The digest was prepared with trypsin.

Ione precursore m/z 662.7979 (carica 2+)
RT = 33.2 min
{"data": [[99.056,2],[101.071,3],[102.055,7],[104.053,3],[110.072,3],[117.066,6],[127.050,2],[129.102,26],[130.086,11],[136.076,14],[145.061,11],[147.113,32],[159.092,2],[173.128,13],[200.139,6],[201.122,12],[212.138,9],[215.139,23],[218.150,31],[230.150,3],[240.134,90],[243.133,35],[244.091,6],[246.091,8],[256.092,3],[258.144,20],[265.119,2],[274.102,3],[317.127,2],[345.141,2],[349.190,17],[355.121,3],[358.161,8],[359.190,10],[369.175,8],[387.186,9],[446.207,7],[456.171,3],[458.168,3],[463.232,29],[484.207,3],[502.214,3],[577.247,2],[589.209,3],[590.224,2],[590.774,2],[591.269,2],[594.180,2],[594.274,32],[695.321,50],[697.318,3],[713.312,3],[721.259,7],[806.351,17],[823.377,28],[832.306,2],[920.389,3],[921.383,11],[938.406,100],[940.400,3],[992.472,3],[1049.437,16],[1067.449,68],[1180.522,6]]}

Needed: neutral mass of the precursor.
From (m/z − 1.00728) × 2 we get 1323.581 Da.

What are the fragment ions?
mz,ion
147.113,y1
218.150,y2
349.190,y3
463.232,y4
594.274,y5
695.321,y6
823.377,y7
938.406,y8
1067.449,y9
1180.522,y10
590.774,y10^2+
145.061,b2
258.144,b3
387.186,b4
502.214,b5
129.102,y1-H2O
130.086,y1-NH3
200.139,y2-H2O
201.122,y2-NH3
446.207,y4-NH3
577.247,y5-NH3
806.351,y7-NH3
920.389,y8-H2O
921.383,y8-NH3
1049.437,y9-H2O
127.050,b2-H2O
240.134,b3-H2O
369.175,b4-H2O
484.207,b5-H2O
713.312,b7-H2O
117.066,a2
230.150,a3
359.190,a4
215.139,internal LE-CO
243.133,internal LE
244.091,internal DQ
246.091,internal MN
317.127,internal NMA
345.141,internal DQT
358.161,internal LED
101.071,Q immonium
102.055,E immonium
104.053,M immonium

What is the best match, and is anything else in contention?
GSLEDQTMNMAK [99%]

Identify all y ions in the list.
y1, y2, y3, y4, y5, y6, y7, y8, y9 and y10.

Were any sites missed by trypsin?
Missed sites: 0.

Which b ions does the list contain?
b2, b3, b4 and b5.

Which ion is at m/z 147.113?
m/z 147.113 is y1: the last residue (K), charge 1+.